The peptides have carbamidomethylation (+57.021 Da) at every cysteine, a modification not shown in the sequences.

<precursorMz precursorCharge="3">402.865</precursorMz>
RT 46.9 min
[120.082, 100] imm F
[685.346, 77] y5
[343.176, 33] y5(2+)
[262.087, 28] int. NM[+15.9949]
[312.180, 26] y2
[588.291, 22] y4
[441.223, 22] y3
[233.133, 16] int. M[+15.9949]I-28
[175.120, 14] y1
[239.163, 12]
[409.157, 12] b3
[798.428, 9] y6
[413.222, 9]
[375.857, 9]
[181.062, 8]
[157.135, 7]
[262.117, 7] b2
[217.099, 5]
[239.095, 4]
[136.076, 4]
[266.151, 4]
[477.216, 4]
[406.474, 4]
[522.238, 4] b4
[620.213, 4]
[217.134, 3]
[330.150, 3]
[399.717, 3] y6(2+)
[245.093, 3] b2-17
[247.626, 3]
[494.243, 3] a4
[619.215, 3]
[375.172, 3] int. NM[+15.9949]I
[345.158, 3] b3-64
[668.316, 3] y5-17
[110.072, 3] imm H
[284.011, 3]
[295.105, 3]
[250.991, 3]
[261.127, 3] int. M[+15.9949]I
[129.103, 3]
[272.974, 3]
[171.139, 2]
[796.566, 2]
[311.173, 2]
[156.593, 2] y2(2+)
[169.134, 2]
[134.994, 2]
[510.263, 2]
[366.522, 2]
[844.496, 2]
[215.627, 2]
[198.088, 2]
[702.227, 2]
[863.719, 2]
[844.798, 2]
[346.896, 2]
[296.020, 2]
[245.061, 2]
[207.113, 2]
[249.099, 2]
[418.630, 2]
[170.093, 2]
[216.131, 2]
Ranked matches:
- FNM[+15.9949]IPFEHR (confident)
Modifications: oxidation on M3
Monoisotopic mass: 1205.5652 Da
Precursor neutral mass: 1205.573 Da

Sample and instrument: Species: Homo sapiens. Protease: trypsin. Fragmentation: HCD.